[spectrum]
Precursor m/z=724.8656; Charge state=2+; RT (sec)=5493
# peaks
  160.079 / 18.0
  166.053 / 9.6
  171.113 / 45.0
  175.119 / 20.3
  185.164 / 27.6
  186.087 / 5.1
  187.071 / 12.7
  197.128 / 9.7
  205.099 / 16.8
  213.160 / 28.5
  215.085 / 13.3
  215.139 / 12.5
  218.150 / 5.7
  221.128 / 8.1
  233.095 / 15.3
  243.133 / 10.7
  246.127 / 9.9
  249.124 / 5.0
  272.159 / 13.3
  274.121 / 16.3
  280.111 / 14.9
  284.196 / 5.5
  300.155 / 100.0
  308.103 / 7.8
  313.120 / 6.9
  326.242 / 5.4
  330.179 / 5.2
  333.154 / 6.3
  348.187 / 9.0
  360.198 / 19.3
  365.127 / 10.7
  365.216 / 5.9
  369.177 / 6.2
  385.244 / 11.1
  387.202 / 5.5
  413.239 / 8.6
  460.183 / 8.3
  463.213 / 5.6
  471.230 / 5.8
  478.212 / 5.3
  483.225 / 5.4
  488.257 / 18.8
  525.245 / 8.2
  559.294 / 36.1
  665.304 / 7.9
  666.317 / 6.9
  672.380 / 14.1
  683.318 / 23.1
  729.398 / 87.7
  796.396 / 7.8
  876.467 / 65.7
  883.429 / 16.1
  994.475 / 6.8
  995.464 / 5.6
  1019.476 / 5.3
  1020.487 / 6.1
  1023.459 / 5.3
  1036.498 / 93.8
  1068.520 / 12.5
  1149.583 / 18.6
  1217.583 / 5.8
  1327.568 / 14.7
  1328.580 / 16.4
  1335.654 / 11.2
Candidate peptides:
#1 IGEIC[Carbamidomethyl]FGLAQGGAR 99%
Precursor error: -5.2 ppm
Intensity explained: 64%
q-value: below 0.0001
Observed mass: 1447.717 Da
Annotated peaks:
b2 171.113
y1 175.119
int QG 186.087
int GE 187.071
int EI-CO 215.139
int EI 243.133
int IC[Carbamidomethyl]-CO 246.127
a3 272.159
int IC[Carbamidomethyl] 274.121
b3 300.155
y4 360.198
int C[Carbamidomethyl]FG 365.127
a4 385.244
b4 413.239
int GEIC[Carbamidomethyl] 460.183
y5-NH3 471.230
int IC[Carbamidomethyl]FG 478.212
y5 488.257
y6 559.294
y7 672.380
y8 729.398
y9 876.467
y10-NH3 1019.476
y10-NH3 iso1 1020.487
y10 1036.498
y11 1149.583
y13 1335.654

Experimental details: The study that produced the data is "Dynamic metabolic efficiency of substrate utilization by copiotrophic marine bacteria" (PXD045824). The study's record names Alteromonas macleodii and Ruegeria pomeroyi DSS-3. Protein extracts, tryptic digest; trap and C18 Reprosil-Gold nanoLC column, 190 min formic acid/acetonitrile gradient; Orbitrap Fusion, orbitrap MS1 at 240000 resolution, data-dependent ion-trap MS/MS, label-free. Conditions of this sample: strain: DSS-3; material: cells; medium: acetate. Protease for the digest: trypsin. Recorded on Orbitrap Fusion.